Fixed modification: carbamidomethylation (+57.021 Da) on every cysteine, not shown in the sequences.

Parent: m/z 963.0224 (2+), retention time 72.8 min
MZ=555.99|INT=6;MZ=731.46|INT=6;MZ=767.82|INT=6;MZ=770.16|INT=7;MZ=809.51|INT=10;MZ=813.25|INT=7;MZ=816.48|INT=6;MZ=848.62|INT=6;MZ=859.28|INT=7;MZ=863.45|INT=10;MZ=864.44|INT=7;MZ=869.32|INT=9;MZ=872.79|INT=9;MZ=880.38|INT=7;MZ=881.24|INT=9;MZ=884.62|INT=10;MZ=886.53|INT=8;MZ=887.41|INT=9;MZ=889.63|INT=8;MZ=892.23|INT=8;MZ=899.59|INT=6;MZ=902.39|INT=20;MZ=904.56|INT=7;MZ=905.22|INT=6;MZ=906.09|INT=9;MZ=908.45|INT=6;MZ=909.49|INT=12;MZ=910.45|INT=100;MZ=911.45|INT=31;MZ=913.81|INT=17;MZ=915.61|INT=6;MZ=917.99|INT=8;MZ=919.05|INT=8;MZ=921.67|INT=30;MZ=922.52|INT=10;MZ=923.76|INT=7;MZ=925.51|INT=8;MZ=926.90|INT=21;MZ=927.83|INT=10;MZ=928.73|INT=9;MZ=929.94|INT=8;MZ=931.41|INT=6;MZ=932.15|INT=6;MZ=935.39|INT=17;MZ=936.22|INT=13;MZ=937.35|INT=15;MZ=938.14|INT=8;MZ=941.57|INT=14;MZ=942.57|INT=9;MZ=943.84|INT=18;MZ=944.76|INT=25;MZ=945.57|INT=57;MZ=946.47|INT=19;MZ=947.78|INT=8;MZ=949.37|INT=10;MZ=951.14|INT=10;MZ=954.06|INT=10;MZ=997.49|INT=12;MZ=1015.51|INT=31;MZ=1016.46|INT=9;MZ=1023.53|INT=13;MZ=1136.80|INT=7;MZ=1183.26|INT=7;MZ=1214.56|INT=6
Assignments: 910.45 -> y(9); 911.45 -> y(9) M+1; 1015.51 -> b(9); 902.39 -> b(8); 1023.53 -> y(10); 997.49 -> b(9)-18; 954.06 -> precursor-18(2+); 1016.46 -> b(9) M+1; 813.25 -> y(8); 1136.80 -> y(11)
Putative peptide: IVQSMTELIPGLQGDVPK
Conf.: probable, 90%
Chemical formula: C85H145N21O27S; Calculated mass: 1924.0339 Da; Precursor mass error: -1.9 ppm; Share of listed intensity explained: 29%; Backbone bonds with an ion: 4 of 17; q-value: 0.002; Residues whose order the peaks leave open: I1-E7, G11-K18

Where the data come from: Proteolysis: trypsin. Fragment ions were generated by CID. Expect fragment mass errors of up to 0.5 m/z.